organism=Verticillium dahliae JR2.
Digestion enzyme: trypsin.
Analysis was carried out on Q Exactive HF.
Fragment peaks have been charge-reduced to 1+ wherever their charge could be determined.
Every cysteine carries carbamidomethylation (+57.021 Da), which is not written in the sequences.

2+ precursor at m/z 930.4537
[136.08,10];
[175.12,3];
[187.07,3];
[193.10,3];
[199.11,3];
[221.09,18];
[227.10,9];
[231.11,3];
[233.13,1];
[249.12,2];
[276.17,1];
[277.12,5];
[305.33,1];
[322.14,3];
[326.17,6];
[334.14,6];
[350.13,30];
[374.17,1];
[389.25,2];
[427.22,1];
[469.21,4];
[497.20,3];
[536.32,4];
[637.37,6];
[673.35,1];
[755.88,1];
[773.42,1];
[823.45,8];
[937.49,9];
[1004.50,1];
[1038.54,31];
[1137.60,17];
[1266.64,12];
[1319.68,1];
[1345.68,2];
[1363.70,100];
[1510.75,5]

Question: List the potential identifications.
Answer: YGEFPEVTNWTFLTR, confident, 99%

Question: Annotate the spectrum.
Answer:
- y1, 175.12
- y2, 276.17
- y3, 389.25
- y4, 536.32
- y5, 637.37
- y6, 823.45
- y7, 937.49
- y8, 1038.54
- y9, 1137.60
- y10, 1266.64
- y11, 1363.70
- y12^2, 755.88
- b2, 221.09
- b3, 350.13
- b4, 497.20
- y11-18, 1345.68
- y11-18^2, 673.35
- a2, 193.10
- a3, 322.14
- a4, 469.21
- internal GE, 187.07
- internal PE-28, 199.11
- internal PE, 227.10
- internal TF-18, 231.11
- internal TF, 249.12
- internal EF, 277.12
- internal PEV, 326.17
- internal GEF, 334.14
- internal EFP, 374.17
- internal PEVT, 427.22
- imm. Y, 136.08